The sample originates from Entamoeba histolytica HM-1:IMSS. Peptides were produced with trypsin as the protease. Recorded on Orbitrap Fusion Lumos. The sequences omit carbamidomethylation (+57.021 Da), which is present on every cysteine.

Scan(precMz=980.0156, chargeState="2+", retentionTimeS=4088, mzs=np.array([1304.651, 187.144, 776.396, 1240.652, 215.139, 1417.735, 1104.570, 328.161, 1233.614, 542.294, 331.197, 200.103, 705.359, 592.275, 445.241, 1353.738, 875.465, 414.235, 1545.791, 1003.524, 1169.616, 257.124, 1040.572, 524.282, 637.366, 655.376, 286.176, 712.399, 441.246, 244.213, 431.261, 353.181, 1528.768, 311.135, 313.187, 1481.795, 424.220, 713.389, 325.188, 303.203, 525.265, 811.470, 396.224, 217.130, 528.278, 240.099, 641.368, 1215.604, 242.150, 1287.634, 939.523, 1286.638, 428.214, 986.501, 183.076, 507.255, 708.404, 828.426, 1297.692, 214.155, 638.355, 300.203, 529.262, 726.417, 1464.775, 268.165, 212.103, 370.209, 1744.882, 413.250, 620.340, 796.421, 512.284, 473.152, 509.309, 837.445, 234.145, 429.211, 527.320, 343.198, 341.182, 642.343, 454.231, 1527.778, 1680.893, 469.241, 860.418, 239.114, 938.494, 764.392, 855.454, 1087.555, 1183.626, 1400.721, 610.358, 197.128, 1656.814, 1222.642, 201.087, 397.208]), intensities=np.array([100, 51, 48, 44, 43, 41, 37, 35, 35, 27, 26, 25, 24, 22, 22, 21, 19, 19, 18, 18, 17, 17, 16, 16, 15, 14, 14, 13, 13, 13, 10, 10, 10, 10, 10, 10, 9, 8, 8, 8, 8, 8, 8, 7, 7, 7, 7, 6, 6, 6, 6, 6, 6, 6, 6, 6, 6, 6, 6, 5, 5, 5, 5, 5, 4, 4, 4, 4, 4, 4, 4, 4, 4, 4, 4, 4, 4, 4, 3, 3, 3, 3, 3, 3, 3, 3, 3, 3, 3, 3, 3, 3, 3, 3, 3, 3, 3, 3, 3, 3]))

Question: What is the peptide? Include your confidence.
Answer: {"TIAQQIAETQVALM[Oxidation]NPSK": "secure"}

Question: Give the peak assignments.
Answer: 234.145 [y_2+] | 331.197 [y_3+] | 445.241 [y_4+] | 592.275 [y_5+] | 705.359 [y_6+] | 776.396 [y_7+] | 875.465 [y_8+] | 1003.524 [y_9+] | 1104.570 [y_10+] | 1233.614 [y_11+] | 1304.651 [y_12+] | 1417.735 [y_13+] | 1545.791 [y_14+] | 1744.882 [y_16+] | 215.139 [b_2+] | 286.176 [b_3+] | 414.235 [b_4+] | 542.294 [b_5+] | 655.376 [b_6+] | 726.417 [b_7+] | 855.454 [b_8+] | 1183.626 [b_11+] | 313.187 [y_3-H2O+] | 428.214 [y_4-NH3+] | 528.278 [y_5-CH4SO+] | 712.399 [y_7-CH4SO+] | 811.470 [y_8-CH4SO+] | 939.523 [y_9-CH4SO+] | 986.501 [y_9-NH3+] | 1040.572 [y_10-CH4SO+] | 1087.555 [y_10-NH3+] | 1169.616 [y_11-CH4SO+] | 1215.604 [y_11-H2O+] | 1240.652 [y_12-CH4SO+] | 1286.638 [y_12-H2O+] | 1287.634 [y_12-NH3+] | 1353.738 [y_13-CH4SO+] | 1481.795 [y_14-CH4SO+] | 1527.778 [y_14-H2O+] | 1528.768 [y_14-NH3+] | 764.392 [y_14-H2O++] | 1656.814 [y_15-NH3+] | 828.426 [y_15-H2O++] | 1680.893 [y_16-CH4SO+] | 197.128 [b_2-H2O+] | 268.165 [b_3-H2O+] | 396.224 [b_4-H2O+] | 397.208 [b_4-NH3+] | 524.282 [b_5-H2O+] | 525.265 [b_5-NH3+] | 637.366 [b_6-H2O+] | 638.355 [b_6-NH3+] | 708.404 [b_7-H2O+] | 938.494 [b_9-H2O+] | 187.144 [a_2+] | 183.076 [int(AE-H2O)] | 200.103 [int(AQ)] | 201.087 [int(AE)] | 212.103 [int(NP)] | 214.155 [int(QI-CO)] | 242.150 [int(QI)] | 257.124 [int(QQ)] | 328.161 [int(AQQ)] | 370.209 [int(QQI)] | 441.246 [int(IAQQ)]

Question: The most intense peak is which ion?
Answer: Ion y_12+ is the peak at m/z 1304.651: the last 12 residues (AETQVALMNPSK), charge 1+.

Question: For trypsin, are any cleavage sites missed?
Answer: The peptide contains none.